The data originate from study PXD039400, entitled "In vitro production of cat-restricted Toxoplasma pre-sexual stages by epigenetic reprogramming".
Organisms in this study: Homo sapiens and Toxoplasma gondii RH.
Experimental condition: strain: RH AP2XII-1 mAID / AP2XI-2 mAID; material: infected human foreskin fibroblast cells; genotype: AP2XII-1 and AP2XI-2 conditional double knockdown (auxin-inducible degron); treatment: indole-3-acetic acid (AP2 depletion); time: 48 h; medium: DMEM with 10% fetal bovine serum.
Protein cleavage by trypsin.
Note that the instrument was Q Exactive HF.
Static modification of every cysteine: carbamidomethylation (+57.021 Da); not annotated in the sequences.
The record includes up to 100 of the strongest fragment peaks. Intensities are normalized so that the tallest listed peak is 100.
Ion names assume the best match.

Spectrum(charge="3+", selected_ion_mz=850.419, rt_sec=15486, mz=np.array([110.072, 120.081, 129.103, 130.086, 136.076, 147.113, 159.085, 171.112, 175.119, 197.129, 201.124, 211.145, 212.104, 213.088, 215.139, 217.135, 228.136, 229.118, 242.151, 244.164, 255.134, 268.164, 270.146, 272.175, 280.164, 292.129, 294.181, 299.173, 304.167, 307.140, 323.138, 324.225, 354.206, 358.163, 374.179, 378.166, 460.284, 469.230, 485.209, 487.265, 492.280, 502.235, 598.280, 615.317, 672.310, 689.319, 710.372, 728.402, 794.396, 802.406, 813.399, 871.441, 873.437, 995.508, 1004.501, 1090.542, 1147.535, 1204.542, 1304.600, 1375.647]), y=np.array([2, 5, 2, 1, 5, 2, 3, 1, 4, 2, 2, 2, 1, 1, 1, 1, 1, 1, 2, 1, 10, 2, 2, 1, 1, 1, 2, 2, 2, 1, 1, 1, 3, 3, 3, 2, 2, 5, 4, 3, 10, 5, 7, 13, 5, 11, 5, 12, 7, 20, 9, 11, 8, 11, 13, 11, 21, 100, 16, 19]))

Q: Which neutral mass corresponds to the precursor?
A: 2548.235 Da; that is (m/z − 1.00728) times 3.

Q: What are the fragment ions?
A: 175.119 y1 +R | 304.167 y2 +E | 689.319 y5 +QQE | 802.406 y6 +L | 873.437 y7 +A | 1147.535 y9 +CN | 1204.542 y10 +G | 242.151 b2 +QI | 502.235 b4 +ME | 615.317 b5 +I | 728.402 b6 +I | 485.209 b4-17 | 171.112 int AV | 228.136 int VQ | 292.129 int GYA | 299.173 int NAL | 136.076 Imm-Y

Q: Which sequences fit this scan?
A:
1. QIMEIIVQGYAVGCNALQQEER [90%]

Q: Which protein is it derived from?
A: Exportin-1/Importin-beta-like domain-containing protein (BN1205_046390, V4ZCC7, Toxoplasma gondii), residues 451 to 472.